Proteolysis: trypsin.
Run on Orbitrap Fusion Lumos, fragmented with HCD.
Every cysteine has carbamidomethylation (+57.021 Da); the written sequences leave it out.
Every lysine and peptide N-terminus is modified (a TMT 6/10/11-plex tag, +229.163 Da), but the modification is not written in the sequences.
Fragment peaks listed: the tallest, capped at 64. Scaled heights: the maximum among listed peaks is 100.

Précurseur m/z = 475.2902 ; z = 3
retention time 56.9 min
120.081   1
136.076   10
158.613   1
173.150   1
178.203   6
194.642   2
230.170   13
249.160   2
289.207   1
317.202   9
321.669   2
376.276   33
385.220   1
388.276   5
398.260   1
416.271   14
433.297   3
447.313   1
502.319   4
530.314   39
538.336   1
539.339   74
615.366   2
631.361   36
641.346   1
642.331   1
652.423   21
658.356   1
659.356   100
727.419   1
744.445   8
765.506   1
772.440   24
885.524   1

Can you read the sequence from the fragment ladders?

Precursor m/z = 475.2902, charge = 3+, neutral mass = 1422.849 Da.

Take water plus a proton (19.018) as the start and read the y series from the C-terminus:
y1 376.276: +357.258 = K(+229.16)
y2 539.339: +163.063 = Y
y3 652.423: +113.084 = L/I
y4 765.506: +113.083 = L/I
MH+ minus the last y ion: 658.35 = a stretch of undetermined residues

b-ion series, N-terminus onward, starting at 1.007 (a proton):
b1 317.202: +316.195 = S with the terminal +229.16
b2 416.271: +99.069 = V
b3 530.314: +114.043 = N
b4 659.356: +129.042 = E
b5 772.440: +113.084 = L/I
b6 885.524: +113.084 = L/I
Subtract the last b ion from the whole peptide (MH+, less water): 520.32 = perhaps K(+229.16) + Y (order unknown)

The assignment is SVNELIYK, and calculation gives its mass as 1422.849 Da. The masses do not tell L from I, so that choice is not read from the ladders.

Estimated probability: 99%
Peak assignments: 136.076 imm. Y | 230.170 whole tag | 289.207 a1 | 317.202 b1 | 376.276 y1 | 388.276 a2 | 398.260 b2-H2O | 416.271 b2 | 502.319 a3 | 530.314 b3 | 539.339 y2 | 631.361 a4 | 641.346 b4-H2O | 642.331 b4-NH3 | 652.423 y3 | 659.356 b4 | 744.445 a5 | 765.506 y4 | 772.440 b5 | 885.524 b6